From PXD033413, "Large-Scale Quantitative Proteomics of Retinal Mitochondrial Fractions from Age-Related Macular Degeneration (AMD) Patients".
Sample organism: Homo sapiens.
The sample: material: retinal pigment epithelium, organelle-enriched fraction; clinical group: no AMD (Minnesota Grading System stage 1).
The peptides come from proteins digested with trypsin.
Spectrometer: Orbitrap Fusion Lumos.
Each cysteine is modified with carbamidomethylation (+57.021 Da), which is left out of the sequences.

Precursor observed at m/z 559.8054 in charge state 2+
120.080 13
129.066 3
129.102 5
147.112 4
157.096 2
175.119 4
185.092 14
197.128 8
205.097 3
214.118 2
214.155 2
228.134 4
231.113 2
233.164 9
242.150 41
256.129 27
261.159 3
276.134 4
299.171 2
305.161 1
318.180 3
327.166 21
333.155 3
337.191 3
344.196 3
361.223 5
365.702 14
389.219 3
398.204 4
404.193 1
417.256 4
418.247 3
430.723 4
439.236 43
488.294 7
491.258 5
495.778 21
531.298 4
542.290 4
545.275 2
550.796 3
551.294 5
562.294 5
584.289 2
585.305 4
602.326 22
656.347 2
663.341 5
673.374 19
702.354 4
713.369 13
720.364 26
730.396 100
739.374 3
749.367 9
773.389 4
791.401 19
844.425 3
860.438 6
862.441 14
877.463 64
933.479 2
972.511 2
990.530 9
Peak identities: y1 at 147.112, y3 at 417.256, y4 at 488.294, y6 at 673.374, y6^2+ at 337.191, y7 at 730.396, y7^2+ at 365.702, y8 at 877.463, y8^2+ at 439.236, y9^2+ at 495.778, y10^2+ at 531.298, b2 at 129.066, b3 at 242.150, b4 at 389.219, b8 at 702.354, y1-H2O at 129.102, y5-NH3 at 585.305, y6-NH3 at 656.347, y7-NH3 at 713.369, y8-NH3 at 860.438, y8-NH3^2+ at 430.723, a3 at 214.155, a4 at 361.223, precursor-H2O^2+ at 550.796, precursor-NH3^2+ at 551.294, internal FG at 205.097, internal LF-CO at 233.164, internal LF at 261.159, internal FGA at 276.134, internal LFG at 318.180, F immonium at 120.080
Interpretation: GALFGANANRK
Chance of being right: 0.99
Runners-up: n/a
PTMs: none | Formula: C48H79N17O14 | Mass error: -2.7 ppm | Species: Homo sapiens | Measured neutral mass: 1117.596 Da | Stretches of unproven order: A6-N7, N9-R10